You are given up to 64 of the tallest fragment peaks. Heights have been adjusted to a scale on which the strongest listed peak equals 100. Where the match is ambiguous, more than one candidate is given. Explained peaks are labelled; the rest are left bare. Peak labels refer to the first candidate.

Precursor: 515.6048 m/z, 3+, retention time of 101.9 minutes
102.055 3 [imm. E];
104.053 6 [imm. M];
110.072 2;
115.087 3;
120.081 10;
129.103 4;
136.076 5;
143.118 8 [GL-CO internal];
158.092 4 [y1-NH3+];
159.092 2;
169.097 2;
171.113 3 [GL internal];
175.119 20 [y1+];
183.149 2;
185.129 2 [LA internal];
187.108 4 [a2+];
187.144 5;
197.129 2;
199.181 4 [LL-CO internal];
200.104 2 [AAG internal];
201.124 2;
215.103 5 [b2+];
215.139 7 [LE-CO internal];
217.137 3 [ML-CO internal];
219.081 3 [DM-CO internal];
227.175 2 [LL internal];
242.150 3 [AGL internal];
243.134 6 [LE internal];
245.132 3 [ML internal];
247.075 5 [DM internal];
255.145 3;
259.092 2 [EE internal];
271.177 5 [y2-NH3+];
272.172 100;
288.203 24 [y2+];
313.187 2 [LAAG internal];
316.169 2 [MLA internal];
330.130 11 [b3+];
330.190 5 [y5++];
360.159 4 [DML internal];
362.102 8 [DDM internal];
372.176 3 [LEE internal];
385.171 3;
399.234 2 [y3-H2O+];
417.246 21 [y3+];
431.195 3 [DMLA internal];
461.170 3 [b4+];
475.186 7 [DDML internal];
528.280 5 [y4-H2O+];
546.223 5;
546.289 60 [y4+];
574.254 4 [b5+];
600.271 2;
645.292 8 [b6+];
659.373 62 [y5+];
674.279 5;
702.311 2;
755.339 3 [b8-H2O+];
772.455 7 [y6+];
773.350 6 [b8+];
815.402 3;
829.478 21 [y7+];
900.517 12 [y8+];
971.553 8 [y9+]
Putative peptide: VDDMLAAGLLEELR
Confidence: 0.99
Other possibilities: none close
Modified residues: none
Molecular formula: C66H113N17O23S
Error: +0.6 ppm
Cleavages seen: 12 of 13
Organism: Homo sapiens
Neutral mass: 1543.793 Da
Stretches of unproven order: V1-D2

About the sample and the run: In terms of species, the sample is from Homo sapiens. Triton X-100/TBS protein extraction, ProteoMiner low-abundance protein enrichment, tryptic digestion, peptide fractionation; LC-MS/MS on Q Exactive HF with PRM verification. The sample: material: bladder tissue; method: LC-MS/MS, Q Exactive HF. Cleavage enzyme: trypsin. The peptide ions were fragmented by HCD.